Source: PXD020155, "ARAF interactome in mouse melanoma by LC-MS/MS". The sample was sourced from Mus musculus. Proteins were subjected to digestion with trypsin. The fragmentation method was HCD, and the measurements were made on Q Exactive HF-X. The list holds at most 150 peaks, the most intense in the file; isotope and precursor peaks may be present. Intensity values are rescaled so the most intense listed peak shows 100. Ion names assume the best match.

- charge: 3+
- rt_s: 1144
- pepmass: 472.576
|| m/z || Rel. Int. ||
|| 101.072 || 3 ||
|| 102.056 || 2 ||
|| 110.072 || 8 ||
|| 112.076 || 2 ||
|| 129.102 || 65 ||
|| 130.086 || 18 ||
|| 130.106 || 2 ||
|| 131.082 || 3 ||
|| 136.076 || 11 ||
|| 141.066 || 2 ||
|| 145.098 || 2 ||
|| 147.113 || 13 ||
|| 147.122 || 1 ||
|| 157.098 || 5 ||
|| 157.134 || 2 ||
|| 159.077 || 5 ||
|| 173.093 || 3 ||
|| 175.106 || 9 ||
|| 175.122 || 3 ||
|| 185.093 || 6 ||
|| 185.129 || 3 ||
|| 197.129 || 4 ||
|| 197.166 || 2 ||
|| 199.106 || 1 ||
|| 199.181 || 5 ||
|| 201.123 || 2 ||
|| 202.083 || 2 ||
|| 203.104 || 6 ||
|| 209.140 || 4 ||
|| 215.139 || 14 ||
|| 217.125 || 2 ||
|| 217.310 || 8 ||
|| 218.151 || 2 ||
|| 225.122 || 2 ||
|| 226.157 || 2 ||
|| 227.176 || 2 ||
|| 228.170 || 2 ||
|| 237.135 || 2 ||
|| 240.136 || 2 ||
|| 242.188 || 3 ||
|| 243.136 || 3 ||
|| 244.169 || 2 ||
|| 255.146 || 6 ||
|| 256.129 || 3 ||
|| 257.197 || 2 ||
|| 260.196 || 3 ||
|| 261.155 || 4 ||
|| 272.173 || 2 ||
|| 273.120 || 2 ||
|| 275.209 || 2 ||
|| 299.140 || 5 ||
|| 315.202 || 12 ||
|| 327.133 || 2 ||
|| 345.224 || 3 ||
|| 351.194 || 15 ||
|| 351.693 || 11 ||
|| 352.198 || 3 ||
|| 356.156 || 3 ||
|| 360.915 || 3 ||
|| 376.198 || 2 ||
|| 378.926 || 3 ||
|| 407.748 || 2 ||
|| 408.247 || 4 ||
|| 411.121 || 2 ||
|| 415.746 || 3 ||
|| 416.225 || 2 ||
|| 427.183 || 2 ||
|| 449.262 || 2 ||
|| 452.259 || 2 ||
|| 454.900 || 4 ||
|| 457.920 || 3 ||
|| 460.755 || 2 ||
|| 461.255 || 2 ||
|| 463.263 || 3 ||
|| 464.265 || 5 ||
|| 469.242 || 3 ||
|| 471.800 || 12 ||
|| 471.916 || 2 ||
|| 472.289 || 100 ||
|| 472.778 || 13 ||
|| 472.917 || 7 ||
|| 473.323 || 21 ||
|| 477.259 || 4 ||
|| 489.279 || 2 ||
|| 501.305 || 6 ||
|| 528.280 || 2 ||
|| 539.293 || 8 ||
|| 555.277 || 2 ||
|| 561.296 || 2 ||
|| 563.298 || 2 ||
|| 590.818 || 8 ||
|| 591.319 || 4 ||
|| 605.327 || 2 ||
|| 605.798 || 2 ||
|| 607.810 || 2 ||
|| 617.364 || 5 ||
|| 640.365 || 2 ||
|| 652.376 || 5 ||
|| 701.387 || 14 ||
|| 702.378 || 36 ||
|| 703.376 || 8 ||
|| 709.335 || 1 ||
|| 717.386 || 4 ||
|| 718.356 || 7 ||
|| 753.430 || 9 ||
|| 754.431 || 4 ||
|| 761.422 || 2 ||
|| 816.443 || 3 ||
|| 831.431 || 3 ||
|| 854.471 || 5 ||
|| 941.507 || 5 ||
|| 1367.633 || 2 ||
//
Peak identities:
147.113,y1
218.151,y2
315.202,y3
452.259,y4
539.293,y5
652.376,y6
753.430,y7
854.471,y8
941.507,y9
528.280,y10++
203.104,b2
129.102,y1-H2O
130.086,y1-NH3
201.123,y2-NH3
185.093,b2-H2O
256.129,b3-H2O
175.106,a2
273.120,internal-ASN
110.072,Imm-H
130.106,y1-H2O isotope
754.431,y7 isotope
Interpretation: TTASNSTTISHPAK, 99%
Molecular formula: C58H98N18O23
Calculated mass: 1414.7052 Da
Explained intensity: 27%
Bond coverage: 11 of 13
Source protein: Ubinuclein-1 (Ubn1, Q4G0F8)
Neutral mass: 1414.706 Da
Order not fixed by the main ion series: A3-S4